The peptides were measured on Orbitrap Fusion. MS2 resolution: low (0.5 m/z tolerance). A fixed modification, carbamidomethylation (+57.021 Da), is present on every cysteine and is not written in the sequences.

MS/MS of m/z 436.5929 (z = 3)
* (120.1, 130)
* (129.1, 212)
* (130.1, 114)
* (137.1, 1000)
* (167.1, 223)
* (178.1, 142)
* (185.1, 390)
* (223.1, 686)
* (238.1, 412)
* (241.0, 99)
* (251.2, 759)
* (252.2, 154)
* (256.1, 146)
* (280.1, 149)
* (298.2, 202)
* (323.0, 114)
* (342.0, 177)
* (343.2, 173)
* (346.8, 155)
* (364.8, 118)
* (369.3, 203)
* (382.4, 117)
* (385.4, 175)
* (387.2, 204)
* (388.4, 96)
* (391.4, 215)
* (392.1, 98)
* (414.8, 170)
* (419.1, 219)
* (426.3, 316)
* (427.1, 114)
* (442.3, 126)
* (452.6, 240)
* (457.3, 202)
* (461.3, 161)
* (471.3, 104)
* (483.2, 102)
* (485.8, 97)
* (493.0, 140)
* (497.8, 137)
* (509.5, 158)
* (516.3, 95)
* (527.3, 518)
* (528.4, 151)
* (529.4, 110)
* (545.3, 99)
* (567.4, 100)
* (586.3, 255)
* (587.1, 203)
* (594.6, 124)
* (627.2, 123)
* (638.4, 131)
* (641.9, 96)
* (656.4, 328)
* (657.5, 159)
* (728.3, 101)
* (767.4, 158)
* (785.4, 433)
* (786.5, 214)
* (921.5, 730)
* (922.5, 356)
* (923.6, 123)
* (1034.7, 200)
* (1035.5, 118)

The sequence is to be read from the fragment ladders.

For precursor m/z 436.5929 and charge 3+: neutral mass 1306.757 Da.

We read the y series from the C-terminus, starting from water plus a proton (19.018):
y 185.1: +166.1 = residues not identified by this step
y 298.2: +113.1 = L/I
y 426.3: +128.1 = K/Q
y 527.3: +101.0 = T
y 656.4: +129.1 = E
y 785.4: +129.0 = E
y 921.5: +136.1 = residues not identified by this step
y 1034.7: +113.2 = L/I
What remains between the final y ion and the whole peptide (MH+)? 273.1 = maybe C(+57.02) + L/I, or S + W; order not shown

Together the steps give <gap 273.1>L<gap 136.1>EET(K/Q)L<gap 166.1>, with each open stretch written as its mass. L stands for leucine or isoleucine, which have the same mass.

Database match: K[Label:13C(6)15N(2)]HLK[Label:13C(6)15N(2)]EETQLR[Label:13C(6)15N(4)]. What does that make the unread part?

Gap 273.1 -> K[Label:13C(6)15N(2)]H (273.168)
Gap 136.1 -> K[Label:13C(6)15N(2)] (136.109)
Gap 166.1 -> R[Label:13C(6)15N(4)] (166.109)
Peptide mass: 1306.757 Da (calculated).

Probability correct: 0.99
Peak labels: y1 (185.1), y2 (298.2), b3-H2O (369.3), b6-H2O++ (382.4), b3 (387.2), b6++ or y9+++ (391.4), y3 (426.3), y3 iso1 (427.1), y7++ (461.3), y4 (527.3), y4 iso1 (528.4), y9++ (586.3), y5 (656.4), y5 iso1 (657.5), y6 (785.4), y6 iso1 (786.5), y7 (921.5), y7 iso1 (922.5), y8 (1034.7), y8 iso1 (1035.5)